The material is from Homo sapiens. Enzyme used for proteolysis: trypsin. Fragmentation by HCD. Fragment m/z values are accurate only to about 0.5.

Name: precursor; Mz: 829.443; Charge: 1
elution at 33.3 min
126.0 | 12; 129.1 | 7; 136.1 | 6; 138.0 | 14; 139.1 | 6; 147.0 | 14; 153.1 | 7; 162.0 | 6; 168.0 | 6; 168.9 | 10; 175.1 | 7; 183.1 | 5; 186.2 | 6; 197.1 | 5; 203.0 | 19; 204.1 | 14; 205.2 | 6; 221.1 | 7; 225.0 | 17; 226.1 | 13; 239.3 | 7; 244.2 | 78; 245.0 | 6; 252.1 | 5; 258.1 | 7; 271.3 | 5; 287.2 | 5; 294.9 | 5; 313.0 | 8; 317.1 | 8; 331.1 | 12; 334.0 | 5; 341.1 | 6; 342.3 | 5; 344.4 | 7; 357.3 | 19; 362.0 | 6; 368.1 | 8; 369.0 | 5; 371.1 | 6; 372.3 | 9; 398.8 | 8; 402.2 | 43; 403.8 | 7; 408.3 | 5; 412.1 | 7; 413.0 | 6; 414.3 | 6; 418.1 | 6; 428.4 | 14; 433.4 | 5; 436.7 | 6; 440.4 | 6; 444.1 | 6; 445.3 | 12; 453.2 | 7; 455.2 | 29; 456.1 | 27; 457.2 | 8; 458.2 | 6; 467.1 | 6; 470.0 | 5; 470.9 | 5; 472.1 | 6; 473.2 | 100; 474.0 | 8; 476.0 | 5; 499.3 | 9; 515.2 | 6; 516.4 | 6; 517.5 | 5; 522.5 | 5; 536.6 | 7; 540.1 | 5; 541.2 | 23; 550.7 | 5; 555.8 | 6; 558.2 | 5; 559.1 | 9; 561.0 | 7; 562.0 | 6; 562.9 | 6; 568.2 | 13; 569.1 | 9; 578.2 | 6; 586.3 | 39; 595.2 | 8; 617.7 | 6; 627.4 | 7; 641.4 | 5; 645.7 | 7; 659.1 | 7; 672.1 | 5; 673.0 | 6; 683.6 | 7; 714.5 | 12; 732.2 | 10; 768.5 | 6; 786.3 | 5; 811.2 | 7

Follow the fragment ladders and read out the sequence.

The precursor at m/z 829.443, charge 1+, has a neutral mass of 828.436 Da.

In the y series, reading runs from the C-terminus and begins at water plus a proton (19.018):
y1 147.0: +128.0 = K/Q
y2 244.2: +97.2 = P
y3 357.3: +113.1 = L/I
y4 428.4: +71.1 = A
y5 499.3: +70.9 = A
y7 714.5: +215.2 = a gap that fits K/Q + S, or N + T (order open)
From the last y ion up to MH+: 114.9 = D

b series read N-terminus first; origin at a proton (1.007):
b2 203.0: +202.0 = a gap that fits A + M, or C + V, or D + S, or T + T (order open)
b3 331.1: +128.1 = K/Q
b4 402.2: +71.1 = A
b5 473.2: +71.0 = A
b6 586.3: +113.1 = L/I
Gap from the last b ion to MH+ - H2O: 225.1 = a gap that fits K/Q + P (order open)

Joining the ladders at b 203.0 and y 714.5: 87.0 = S

Peptide match DSQAALPK; calc. mass 828.434 Da. The mass differences alone cannot distinguish L from I or K from Q.

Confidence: confident
Interpreted peaks: 147.0 is y1, 244.2 is y2, 357.3 is y3, 428.4 is y4, 499.3 is y5, 714.5 is y7, 203.0 is b2, 331.1 is b3, 402.2 is b4, 473.2 is b5, 586.3 is b6, 455.2 is b5-H2O, 568.2 is b6-H2O, 445.3 is a5, 474.0 is b5 iso1